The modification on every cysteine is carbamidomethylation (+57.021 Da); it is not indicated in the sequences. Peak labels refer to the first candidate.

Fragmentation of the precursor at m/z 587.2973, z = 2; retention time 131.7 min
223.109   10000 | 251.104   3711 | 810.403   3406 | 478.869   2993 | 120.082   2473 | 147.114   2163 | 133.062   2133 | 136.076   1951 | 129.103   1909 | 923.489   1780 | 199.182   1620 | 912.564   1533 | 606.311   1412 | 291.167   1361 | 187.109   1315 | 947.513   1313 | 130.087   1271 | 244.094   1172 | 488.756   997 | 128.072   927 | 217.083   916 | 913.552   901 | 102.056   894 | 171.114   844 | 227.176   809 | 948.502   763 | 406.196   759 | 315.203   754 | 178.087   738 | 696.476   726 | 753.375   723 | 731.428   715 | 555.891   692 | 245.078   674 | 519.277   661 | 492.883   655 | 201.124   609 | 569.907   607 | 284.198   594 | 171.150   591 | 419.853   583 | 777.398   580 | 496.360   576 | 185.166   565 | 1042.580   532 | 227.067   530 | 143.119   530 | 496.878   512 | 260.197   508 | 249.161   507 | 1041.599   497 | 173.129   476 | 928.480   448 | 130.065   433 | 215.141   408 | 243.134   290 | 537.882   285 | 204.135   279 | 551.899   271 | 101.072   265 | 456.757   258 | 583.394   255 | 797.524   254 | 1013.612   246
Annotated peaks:
147.114 y1
204.135 y2
291.167 y3
406.196 y4
519.277 y5
606.311 y6
753.375 y7
810.403 y8
923.489 y9
251.104 b2
129.103 y1-H2O
130.087 y1-NH3
187.109 y2-NH3
223.109 a2
143.119 internal LG-CO
171.114 internal LG
173.129 internal SL-CO
201.124 internal SL
120.082 imm(F)
136.076 imm(Y)
Hits:
1. SYLGFSLDSGK 65%
2. SYLGFSIDSGK 35%
Precursor neutral mass: 1172.580 Da

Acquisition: Origin (species): Homo sapiens. Experimental condition: material: colorectal tissue, microdissected cells (FFPE); clinical group: adenoma. Fragmentation: HCD.